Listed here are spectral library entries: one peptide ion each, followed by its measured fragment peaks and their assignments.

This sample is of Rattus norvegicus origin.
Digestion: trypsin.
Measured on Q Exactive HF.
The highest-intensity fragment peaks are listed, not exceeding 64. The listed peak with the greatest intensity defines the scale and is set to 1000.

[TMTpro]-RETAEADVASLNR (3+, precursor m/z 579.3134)
110.071 ... 56
112.087 ... 21 <Imm-R-NH3>
158.092 ... 20 <y1-NH3>
175.119 ... 112 <y1>
230.170 ... 39
231.161 ... 15 <b1^2+>
272.135 ... 44 <y2-NH3>
305.214 ... 26 <cleaved tag>
323.225 ... 50
388.288 ... 22
434.257 ... 16
440.283 ... 25
451.320 ... 33
489.278 ... 59 <y4>
560.315 ... 107 <y5>
561.369 ... 87
562.352 ... 198
656.370 ... 25
659.384 ... 197 <y6>
674.380 ... 30 <b3-NH3>
701.394 ... 23
745.418 ... 37 <b4-NH3>
757.384 ... 14 <y7-NH3>
774.411 ... 75 <y7>
845.448 ... 109 <y8>
863.491 ... 30 <a5>
874.460 ... 17 <b5-NH3>
891.486 ... 51 <b5>
916.414 ... 15
917.413 ... 35
922.431 ... 40
962.523 ... 15 <b6>
974.486 ... 44 <y9>
1045.529 ... 44 <y10>
1060.524 ... 29 <b7-NH3>
1067.549 ... 16
1077.550 ... 298 <b7>
1146.576 ... 42 <y11>
1157.166 ... 20
1176.618 ... 97 <b8>
1247.655 ... 105 <b9>
1275.619 ... 52 <y12>
1316.677 ... 77 <b10-H2O>
1334.688 ... 93 <b10>
1406.703 ... 16
1506.761 ... 14
1530.759 ... 22
1535.776 ... 28
1544.770 ... 15
1557.766 ... 67
1561.782 ... 183
1573.896 ... 15
1574.787 ... 408
1579.803 ... 730
1603.785 ... 78
1607.799 ... 108
1690.897 ... 41
1717.900 ... 62
1735.927 ... 1000 <precursor>
1864.040 ... 19
1992.057 ... 30
2002.092 ... 33
2153.188 ... 26
2157.206 ... 55
Certainty: 99%

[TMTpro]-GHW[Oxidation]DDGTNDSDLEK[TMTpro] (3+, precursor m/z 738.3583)
110.071 ... 157 <Imm-H>
120.081 ... 88
145.061 ... 71
157.061 ... 78
171.077 ... 74
175.087 ... 151
202.082 ... 70
217.082 ... 79
230.170 ... 158
233.180 ... 72
244.093 ... 80
248.070 ... 190
305.215 ... 207 <cleaved tag>
323.225 ... 257
362.236 ... 298 <b1>
374.111 ... 88
388.288 ... 135
392.123 ... 82
408.701 ... 82 <b4^2+>
440.283 ... 268
451.320 ... 923 <y1>
463.195 ... 99
466.216 ... 86 <b5^2+>
471.300 ... 376 <a2>
473.180 ... 69
499.295 ... 920 <b2>
508.342 ... 1000
562.353 ... 136 <y2-H2O>
580.363 ... 665 <y2>
609.390 ... 832
693.448 ... 179 <y3>
694.450 ... 230
701.369 ... 318 <b3>
706.406 ... 148
724.417 ... 497
808.473 ... 302 <y4>
816.397 ... 108 <b4>
817.399 ... 155
826.466 ... 124
895.507 ... 98 <y5>
896.510 ... 219
932.426 ... 320
989.448 ... 248
1005.325 ... 124
1010.531 ... 262 <y6>
1044.494 ... 76
1061.495 ... 73
1072.484 ... 255
1090.497 ... 98
1125.577 ... 117
1204.538 ... 99
1301.548 ... 138 <b9-NH3>
1319.566 ... 221
1476.824 ... 131
1485.590 ... 130
1504.604 ... 338
1521.624 ... 200
1638.889 ... 122
1680.745 ... 82
1697.766 ... 198
1737.956 ... 73
1897.990 ... 96
2054.072 ... 238
2058.083 ... 275
Certainty: 90%

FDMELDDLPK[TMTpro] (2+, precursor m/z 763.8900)
120.081 ... 110 <Imm-F>
201.123 ... 11 <internal LD-CO>
215.139 ... 16 <internal EL-CO>
217.097 ... 25
219.080 ... 43 <internal DM-CO>
225.123 ... 16 <internal EL-H2O>
229.119 ... 19 <internal LD>
230.170 ... 34
231.061 ... 12 <internal DD>
233.096 ... 30 <internal ME-CO>
235.108 ... 44 <a2>
243.134 ... 17 <internal EL>
247.075 ... 43 <internal DM>
261.090 ... 128 <internal ME>
263.103 ... 193 <b2>
300.134 ... 12
303.170 ... 10
305.215 ... 41 <cleaved tag>
319.210 ... 13
331.165 ... 30
340.150 ... 20 <internal ELD-H2O>
344.145 ... 62 <internal LDD>
358.160 ... 12 <internal ELD>
374.175 ... 25 <internal MEL>
376.117 ... 81 <internal DME>
376.187 ... 32
388.288 ... 40
392.145 ... 13
394.143 ... 67 <b3>
409.172 ... 11
451.320 ... 130 <y1>
455.177 ... 27
462.206 ... 19
473.187 ... 25 <internal ELDD>
489.202 ... 36 <internal DMEL>
491.214 ... 15
495.191 ... 26 <a4>
505.176 ... 12 <b4-H2O>
523.186 ... 65 <b4>
547.370 ... 38
548.373 ... 1000 <y2>
586.218 ... 12
591.249 ... 36
604.228 ... 25
608.275 ... 14 <a5>
636.271 ... 15 <b5>
661.457 ... 118 <y3>
719.257 ... 11
751.298 ... 16 <b6>
776.484 ... 80 <y4>
866.323 ... 12 <b7>
873.501 ... 11 <y5-H2O>
891.511 ... 131 <y5>
1004.595 ... 64 <y6>
1133.639 ... 11 <y7>
1525.931 ... 23
Certainty: 99%

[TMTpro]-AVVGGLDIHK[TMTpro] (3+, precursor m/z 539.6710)
110.071 ... 606 <Imm-H>
120.081 ... 99
136.076 ... 36
156.077 ... 42
166.061 ... 40
175.119 ... 34
201.123 ... 25 <internal LD-CO>
229.118 ... 25 <internal LD>
230.077 ... 29
230.170 ... 74
233.180 ... 30
251.150 ... 44 <internal IH>
285.688 ... 29
286.140 ... 26 <internal GLD>
305.215 ... 153 <cleaved tag>
323.225 ... 73
343.161 ... 65 <internal GGLD>
348.257 ... 41 <a1>
376.252 ... 191 <b1>
388.288 ... 98
418.299 ... 52
428.242 ... 38
431.253 ... 25
434.257 ... 25
440.283 ... 33
447.325 ... 29 <a2>
451.320 ... 689 <y1>
461.305 ... 25
475.320 ... 343 <b2>
566.346 ... 41
574.389 ... 277 <b3>
588.379 ... 1000 <y2>
631.410 ... 167 <b4>
639.343 ... 28
663.364 ... 70
677.362 ... 63
688.432 ... 380 <b5>
701.463 ... 165 <y3>
736.453 ... 25
773.520 ... 39 <a6>
801.516 ... 76 <b6>
816.490 ... 104 <y4>
916.542 ... 817 <b7>
922.590 ... 25
1001.633 ... 31 <a8>
1029.629 ... 141 <b8>
1043.617 ... 92 <y7>
1078.708 ... 42
1088.586 ... 37
1142.686 ... 82 <y8>
1166.684 ... 33 <b9>
1184.698 ... 36
1232.632 ... 31
1241.755 ... 37 <y9>
1296.726 ... 57
1302.748 ... 34
1306.764 ... 42
1308.763 ... 25
1432.712 ... 35
1442.861 ... 26
1456.864 ... 93
1460.878 ... 224
1519.740 ... 56
1616.998 ... 111 <precursor>
Certainty: 99%

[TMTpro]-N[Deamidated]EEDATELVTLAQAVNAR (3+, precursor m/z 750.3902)
110.071 ... 75
120.081 ... 385
155.082 ... 65
159.092 ... 72
167.082 ... 66
175.119 ... 151 <y1>
185.092 ... 122
185.165 ... 76 <internal LV-CO>
187.144 ... 71 <internal TL-CO>
213.087 ... 84 <internal TE-H2O>
213.160 ... 54 <internal LV>
215.139 ... 71 <internal TL>
230.170 ... 59
231.098 ... 76 <internal TE>
270.109 ... 83
296.197 ... 82
305.215 ... 65 <cleaved tag>
314.150 ... 52
323.225 ... 62
343.175 ... 64 <y3-NH3>
349.187 ... 125
360.199 ... 106 <y3>
379.209 ... 75
418.299 ... 77
420.242 ... 143 <b1>
451.320 ... 148
459.267 ... 142 <y4>
465.246 ... 192
508.252 ... 59
530.305 ... 211 <y5>
549.284 ... 146 <b2>
621.336 ... 122
641.337 ... 57 <y6-NH3>
658.364 ... 388 <y6>
678.327 ... 199 <b3>
691.341 ... 179
720.405 ... 246
729.401 ... 896 <y7>
734.425 ... 79
762.378 ... 429
793.354 ... 512 <b4>
833.489 ... 254
842.485 ... 379 <y8>
864.391 ... 495 <b5>
875.462 ... 353
929.418 ... 75
943.533 ... 868 <y9>
946.572 ... 129
947.428 ... 849 <b6-H2O>
965.439 ... 341 <b6>
1022.532 ... 149
1039.559 ... 53
1042.601 ... 344 <y10>
1066.485 ... 54 <a7>
1076.471 ... 559 <b7-H2O>
1083.576 ... 104
1094.482 ... 1000 <b7>
1150.589 ... 109
1155.686 ... 106 <y11>
1207.565 ... 303 <b8>
1306.634 ... 62 <b9>
1389.673 ... 89 <b10-H2O>
1407.679 ... 70 <b10>
1444.762 ... 60
Certainty: 99%